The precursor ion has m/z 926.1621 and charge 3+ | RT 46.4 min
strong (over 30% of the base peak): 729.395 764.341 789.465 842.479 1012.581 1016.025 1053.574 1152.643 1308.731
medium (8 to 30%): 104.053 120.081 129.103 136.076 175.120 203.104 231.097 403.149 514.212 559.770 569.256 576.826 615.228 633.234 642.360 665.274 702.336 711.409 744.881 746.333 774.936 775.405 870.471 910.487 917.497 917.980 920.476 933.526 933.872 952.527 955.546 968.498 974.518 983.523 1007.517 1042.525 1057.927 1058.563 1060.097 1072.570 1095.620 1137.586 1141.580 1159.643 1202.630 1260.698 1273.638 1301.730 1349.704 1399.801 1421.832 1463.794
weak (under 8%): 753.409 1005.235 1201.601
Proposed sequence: MDRFDVPKEIGDITFGLLSPEQIR
P(correct): 90%
Molecular formula: C124H198N32O38S
Precursor error: +13.6 ppm
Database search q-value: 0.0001
Protein: DNA-directed RNA polymerase subunit Rpo1N (rpoA1, Q6LXI8)
Measured neutral mass: 2775.464 Da
Order not fixed by the main ion series: M1-D5, P7-E9, I10-D12, G16-L17, P20-I23
Fragment ions:
- y1, 175.12
- y5, 642.36
- y6, 729.40
- y7, 842.48
- y9, 1012.58
- y10, 1159.64
- y11, 1260.70
- b5, 665.27
- b6, 764.34
- b9++, 559.77
- b12++, 702.34
- b6-H2O, 746.33
- b18-NH3++, 1016.03
- precursor-NH3+++, 920.48
- imm(M), 104.05
- imm(F), 120.08
Apparently also in the isolation window: TEGSEEIPDENILFEVAKFAASHSR [z=3] - b2 231.10, b6 633.23, y9 974.52, y11 1202.63, y12 1349.70

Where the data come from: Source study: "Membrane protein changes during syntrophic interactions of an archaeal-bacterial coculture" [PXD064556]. The study's record names Nitratidesulfovibrio vulgaris str. Hildenborough and Methanococcus maripaludis S2. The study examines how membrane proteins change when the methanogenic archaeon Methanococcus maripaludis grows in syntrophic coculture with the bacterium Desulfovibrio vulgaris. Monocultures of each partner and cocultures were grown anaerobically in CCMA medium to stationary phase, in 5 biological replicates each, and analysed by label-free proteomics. The sample: treatment: monoculture; material: whole cells; medium: CCMA medium, anaerobic, 37 °C; time: stationary phase. Proteolytic enzyme: trypsin. Acquired on Orbitrap Exploris 480 with HCD.